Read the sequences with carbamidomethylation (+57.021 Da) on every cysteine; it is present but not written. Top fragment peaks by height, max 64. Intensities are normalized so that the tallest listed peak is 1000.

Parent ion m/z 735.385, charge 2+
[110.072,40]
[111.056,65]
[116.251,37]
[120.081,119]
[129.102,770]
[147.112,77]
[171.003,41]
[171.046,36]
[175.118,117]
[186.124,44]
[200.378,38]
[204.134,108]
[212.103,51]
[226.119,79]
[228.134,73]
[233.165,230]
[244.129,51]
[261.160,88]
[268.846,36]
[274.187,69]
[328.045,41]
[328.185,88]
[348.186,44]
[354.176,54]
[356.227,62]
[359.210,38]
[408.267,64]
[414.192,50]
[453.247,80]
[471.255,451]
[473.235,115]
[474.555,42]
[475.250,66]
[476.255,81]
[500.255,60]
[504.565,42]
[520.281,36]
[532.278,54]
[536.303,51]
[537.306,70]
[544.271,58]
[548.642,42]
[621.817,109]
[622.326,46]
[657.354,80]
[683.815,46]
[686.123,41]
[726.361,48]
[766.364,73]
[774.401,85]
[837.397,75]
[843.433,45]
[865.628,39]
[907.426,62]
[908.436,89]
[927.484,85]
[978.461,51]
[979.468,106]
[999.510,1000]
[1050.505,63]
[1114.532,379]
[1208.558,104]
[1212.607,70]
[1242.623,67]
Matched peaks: 999.510 (y_8), 471.255 (b_5), 1114.532 (y_9), 175.118 (y_1), 621.817 (y_10^2), 774.401 (y_6), 453.247 (b_5-H2O), 226.119 (int. PQ), 228.134 (b_3), 274.187 (y_2), 1242.623 (y_10), 1050.505 (b_10-NH3), 356.227 (b_4), 500.255 (y_8^2), 532.278 (y_4), 244.129 (int. KD)
Plausible peptides:
- GGLKDPQLEEEVR	99%
Bond coverage: 7 of 12
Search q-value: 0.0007
From protein: Uncharacterized protein (AXG93_3040s1270, A0A176VZU1)
Species: Marchantia polymorpha
Measured neutral mass: 1468.755 Da

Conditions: Sampled organism(s): Marchantia polymorpha. Sample details: run type: fraction series; material: thallus with rhizoids; pooled conditions: Tak-1, Tak-2, Mpfer-1, Mpmri-1; extract: strong cation exchange fractionation; fraction: SCX fraction 7. Proteins were subjected to digestion with trypsin. Instrument used: Q Exactive Plus. Fragmentation used: HCD.